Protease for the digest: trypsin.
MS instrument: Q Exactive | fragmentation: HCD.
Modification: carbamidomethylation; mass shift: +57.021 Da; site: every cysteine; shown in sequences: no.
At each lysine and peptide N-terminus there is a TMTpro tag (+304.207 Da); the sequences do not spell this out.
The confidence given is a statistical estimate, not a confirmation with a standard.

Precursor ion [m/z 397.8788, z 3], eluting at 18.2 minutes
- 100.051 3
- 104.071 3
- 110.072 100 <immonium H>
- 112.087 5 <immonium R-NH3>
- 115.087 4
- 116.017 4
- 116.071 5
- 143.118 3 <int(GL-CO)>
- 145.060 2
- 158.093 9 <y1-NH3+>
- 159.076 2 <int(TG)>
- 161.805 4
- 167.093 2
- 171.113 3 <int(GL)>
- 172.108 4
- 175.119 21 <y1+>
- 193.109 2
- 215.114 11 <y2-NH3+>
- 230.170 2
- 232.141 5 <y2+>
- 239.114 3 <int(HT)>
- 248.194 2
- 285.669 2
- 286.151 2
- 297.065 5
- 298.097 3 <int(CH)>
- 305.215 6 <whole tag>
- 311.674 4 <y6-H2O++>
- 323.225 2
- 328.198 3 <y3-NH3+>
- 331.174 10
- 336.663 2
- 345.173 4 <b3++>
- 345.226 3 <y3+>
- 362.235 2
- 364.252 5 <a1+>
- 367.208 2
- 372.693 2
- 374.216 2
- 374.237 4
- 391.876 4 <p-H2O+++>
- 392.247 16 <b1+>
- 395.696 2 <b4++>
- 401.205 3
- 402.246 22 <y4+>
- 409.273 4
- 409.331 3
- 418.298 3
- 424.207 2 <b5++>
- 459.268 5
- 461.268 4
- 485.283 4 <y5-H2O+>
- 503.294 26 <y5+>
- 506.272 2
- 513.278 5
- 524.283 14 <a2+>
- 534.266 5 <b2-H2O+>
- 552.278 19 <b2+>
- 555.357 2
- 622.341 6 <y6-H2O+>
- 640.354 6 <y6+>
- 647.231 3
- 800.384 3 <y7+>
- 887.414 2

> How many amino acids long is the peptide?
Length: 8 residues.

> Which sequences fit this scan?
SCHTGLGR
Certainty: high

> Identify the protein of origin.
Serotransferrin (TF, P02787), residues 136 to 143 (shared; other genes: 1).